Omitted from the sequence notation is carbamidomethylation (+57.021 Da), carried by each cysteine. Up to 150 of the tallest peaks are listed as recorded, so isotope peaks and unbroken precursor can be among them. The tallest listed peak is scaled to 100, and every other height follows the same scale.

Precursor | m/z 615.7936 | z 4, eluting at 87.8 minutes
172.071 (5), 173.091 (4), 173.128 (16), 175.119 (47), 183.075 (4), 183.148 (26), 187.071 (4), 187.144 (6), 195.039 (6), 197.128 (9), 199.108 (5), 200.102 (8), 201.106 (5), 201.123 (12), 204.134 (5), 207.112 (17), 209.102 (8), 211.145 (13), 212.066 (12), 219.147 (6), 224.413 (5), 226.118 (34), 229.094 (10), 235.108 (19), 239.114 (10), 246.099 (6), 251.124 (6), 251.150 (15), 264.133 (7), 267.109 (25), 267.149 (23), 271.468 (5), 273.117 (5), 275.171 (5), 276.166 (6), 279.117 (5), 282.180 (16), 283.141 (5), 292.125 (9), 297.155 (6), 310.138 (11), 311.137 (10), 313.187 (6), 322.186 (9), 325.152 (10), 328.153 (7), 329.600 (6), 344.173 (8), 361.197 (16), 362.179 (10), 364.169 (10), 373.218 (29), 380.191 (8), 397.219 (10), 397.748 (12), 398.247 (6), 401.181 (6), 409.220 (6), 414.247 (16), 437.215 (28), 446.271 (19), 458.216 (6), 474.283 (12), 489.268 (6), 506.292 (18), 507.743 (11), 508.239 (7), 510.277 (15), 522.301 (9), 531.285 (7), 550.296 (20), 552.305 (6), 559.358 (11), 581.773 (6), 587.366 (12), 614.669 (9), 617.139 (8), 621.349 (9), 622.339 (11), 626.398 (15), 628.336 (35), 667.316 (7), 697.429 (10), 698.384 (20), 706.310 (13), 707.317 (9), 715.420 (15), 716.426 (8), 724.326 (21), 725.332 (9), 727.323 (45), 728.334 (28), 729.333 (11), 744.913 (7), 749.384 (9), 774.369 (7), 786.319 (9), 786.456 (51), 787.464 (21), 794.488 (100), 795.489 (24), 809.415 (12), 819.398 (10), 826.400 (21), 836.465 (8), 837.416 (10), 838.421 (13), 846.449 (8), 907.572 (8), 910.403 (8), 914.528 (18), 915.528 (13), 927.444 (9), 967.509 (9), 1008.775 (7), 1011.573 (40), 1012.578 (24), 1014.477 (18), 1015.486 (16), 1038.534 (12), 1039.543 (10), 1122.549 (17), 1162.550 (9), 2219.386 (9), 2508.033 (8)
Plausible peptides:
1. DALHLAQTNGMFFSTVGCHPTR: 99%
PTMs: only the fixed ones; Calculated monoisotopic mass: 2459.1474 Da; Error: -0.9 ppm; Protein match: Deoxyribonuclease TATDN1 (TATDN1, Q6P1N9); Residues: 59-80; Precursor neutral mass: 2459.145 Da; Order taken from the database: D1-A2, L3-H4, A6-F13, G17-C18
Assigned peaks:
ion	m/z
y_1	175.12
b_2	187.07
y_2	276.17
y_6++	364.17
y_3	373.22
a_4	409.22
b_4	437.22
y_9++	507.74
y_4	510.28
a_5	522.30
b_5	550.30
y_6	727.32
y_7	826.40
y_8	927.44
y_9	1014.48
y_9 iso1	1015.49
Probable second peptide in the scan: HEIEGTGLPQAQLLWR [z=3] - b_2 267.11, y_2 361.20, b_3 380.19, y_3 474.28, y_4 587.37, y_5 715.42, b_7 724.33, y_6 786.46, y_8 1011.57

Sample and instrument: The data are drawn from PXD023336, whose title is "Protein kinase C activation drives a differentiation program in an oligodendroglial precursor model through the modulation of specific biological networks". Sample origin: Homo sapiens. Recorded for this sample: strain: MO3.13 oligodendroglial cell line; material: cells; treatment: untreated control; medium: DMEM high glucose with 10% FBS. Digest: trypsin. Fragmentation by HCD; spectra measured on Q Exactive.